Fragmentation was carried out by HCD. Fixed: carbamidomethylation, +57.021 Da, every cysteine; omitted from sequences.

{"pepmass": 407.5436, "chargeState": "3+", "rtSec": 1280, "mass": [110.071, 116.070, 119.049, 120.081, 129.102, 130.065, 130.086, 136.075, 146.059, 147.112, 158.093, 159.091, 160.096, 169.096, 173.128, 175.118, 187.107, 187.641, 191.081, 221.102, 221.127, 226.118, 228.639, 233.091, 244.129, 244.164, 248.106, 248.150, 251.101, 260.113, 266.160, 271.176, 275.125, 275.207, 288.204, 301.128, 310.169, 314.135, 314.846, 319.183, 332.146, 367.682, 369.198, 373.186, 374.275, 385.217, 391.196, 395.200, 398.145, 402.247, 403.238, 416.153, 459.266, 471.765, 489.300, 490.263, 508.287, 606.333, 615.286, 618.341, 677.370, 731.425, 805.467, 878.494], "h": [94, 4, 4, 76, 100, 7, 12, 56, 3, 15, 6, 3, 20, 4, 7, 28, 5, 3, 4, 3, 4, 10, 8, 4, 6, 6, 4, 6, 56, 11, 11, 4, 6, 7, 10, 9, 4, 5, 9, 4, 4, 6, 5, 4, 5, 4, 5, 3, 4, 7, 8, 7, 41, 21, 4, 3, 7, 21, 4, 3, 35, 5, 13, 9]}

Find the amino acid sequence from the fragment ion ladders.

Converting the precursor at m/z 407.5436 (3+) to neutral mass gives 1219.609 Da.

y ions, from the C-terminus, starting at water plus a proton (19.018):
y1 175.118: +156.100 = R
y2 288.204: +113.086 = L/I
y3 402.247: +114.043 = N
y4 459.266: +57.019 = G
y5 606.333: +147.067 = F
y6 677.370: +71.037 = A
y7 805.467: +128.097 = K
Spacing between the final y ion and MH+: 415.15 = a gap of unknown composition

For the b series, read from the N-terminus and start from a proton (1.007):
b? 416.153: +415.146 = a gap of unknown composition
b? 615.286: +199.133 = a gap that could be A + K

These steps get as far as <gap 415.146>KAFGNLR, leaving the gaps open. Leu and Ile weigh the same, so both are written L.

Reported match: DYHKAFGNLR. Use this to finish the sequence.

Gap 415.146 -> DYH (415.149)
The whole peptide comes to 1219.610 Da, against 1219.609 measured.

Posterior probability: 99%
Interpreted peaks: H immonium = 110.071, F immonium = 120.081, Y immonium = 136.075, y1-NH3 = 158.093, y1 = 175.118, a2 = 251.101, HK internal = 266.160, y2-NH3 = 271.176, y2 = 288.204, YH internal = 301.128, y8^3 = 314.846, y9^3 = 369.198, y3-NH3 = 385.217, b3-H2O = 398.145, y3 = 402.247, y7^2 = 403.238, b3 = 416.153, y4 = 459.266, y8^2 = 471.765, y5 = 606.333, b5 = 615.286, y6 = 677.370, y7 = 805.467
Probable second peptide in the scan: VDKFLEDVKK, charge 3, m/z 407.57; its peaks: y1 = 147.112, y2 = 275.207, y3 = 374.275, y4 = 489.300, b4 = 490.263, y5 = 618.341, y6 = 731.425, y7 = 878.494